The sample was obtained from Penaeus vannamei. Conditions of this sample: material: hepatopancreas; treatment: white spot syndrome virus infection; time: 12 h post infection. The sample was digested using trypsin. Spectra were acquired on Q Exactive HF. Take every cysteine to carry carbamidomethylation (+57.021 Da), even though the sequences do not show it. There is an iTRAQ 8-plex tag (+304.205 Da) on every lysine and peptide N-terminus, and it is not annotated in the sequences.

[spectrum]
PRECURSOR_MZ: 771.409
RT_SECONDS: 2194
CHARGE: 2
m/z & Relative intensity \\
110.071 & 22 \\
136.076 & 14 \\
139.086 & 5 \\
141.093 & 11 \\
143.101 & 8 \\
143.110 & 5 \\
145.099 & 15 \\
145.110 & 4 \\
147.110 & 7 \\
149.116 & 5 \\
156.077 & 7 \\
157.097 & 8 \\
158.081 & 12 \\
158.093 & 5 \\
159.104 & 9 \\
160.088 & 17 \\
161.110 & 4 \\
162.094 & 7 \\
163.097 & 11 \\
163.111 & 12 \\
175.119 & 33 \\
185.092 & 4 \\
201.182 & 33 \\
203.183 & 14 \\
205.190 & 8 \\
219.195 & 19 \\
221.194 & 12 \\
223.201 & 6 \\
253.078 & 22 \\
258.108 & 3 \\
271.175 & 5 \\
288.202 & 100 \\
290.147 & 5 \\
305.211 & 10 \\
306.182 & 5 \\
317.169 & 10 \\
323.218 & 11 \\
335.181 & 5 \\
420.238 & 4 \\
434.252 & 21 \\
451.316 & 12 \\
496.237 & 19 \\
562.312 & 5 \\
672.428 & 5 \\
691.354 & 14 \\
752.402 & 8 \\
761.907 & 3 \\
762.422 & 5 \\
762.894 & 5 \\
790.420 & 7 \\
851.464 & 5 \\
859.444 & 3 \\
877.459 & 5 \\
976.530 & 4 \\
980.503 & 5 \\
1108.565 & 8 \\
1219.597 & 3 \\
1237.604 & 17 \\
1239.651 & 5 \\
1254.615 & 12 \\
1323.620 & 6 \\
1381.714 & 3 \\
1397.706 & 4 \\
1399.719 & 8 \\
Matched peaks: 136.076 is immonium Y, 158.093 is y(1)-NH3, 175.119 is y(1), 258.108 is QE internal, 271.175 is y(2)-NH3, 288.202 is y(2), 305.211 is tag ion, 434.252 is b(1), 562.312 is b(2), 691.354 is b(3), 752.402 is y(6), 762.894 is prec-NH3++, 790.420 is b(4), 851.464 is y(7), 859.444 is b(5)-H2O, 877.459 is b(5), 976.530 is b(6), 980.503 is y(8), 1108.565 is y(9), 1237.604 is b(8)-NH3, 1254.615 is b(8)
Matches:
1. EQEVSVYDLR, probability 99%
Formula: C60[13C]7H108N17[15N]O23
Calculated monoisotopic mass: 1540.8040 Da
Intensity explained: 42%
Bonds covered: 8 of 9
Measured neutral mass: 1540.803 Da
Residues the ladder does not order: Y7-D8